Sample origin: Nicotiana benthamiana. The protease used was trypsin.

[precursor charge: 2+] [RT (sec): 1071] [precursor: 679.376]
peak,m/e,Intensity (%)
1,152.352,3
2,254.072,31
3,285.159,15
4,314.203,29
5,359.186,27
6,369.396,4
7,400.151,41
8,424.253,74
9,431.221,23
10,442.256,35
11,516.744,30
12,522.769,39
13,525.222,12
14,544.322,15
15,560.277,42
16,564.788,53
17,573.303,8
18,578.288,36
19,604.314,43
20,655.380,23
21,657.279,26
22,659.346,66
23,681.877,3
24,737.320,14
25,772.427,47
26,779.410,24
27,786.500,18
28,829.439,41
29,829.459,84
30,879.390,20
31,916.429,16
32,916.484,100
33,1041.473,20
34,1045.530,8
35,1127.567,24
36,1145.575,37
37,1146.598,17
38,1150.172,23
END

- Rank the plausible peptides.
    LVTQSGLDLQQR - very strong

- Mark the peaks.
  544.32	y4
659.35	y5
772.43	y6
829.46	y7
916.48	y8
522.77	y9^2+
1145.58	y10
573.30	y10^2+
314.20	b3
1127.57	y10-H2O
564.79	y10-NH3^2+
424.25	b4-H2O

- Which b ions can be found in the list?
  b3.

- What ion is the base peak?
  mz=916.484; ion=y8; description=the last 8 residues (SGLDLQQR), charge 1+

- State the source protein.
  DNA-directed RNA polymerase subunit beta (LOC104242124, A0A1U7Y851, Nicotiana sylvestris), residues 448 to 459 (shared; other genes: 2).

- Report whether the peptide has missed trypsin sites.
  No.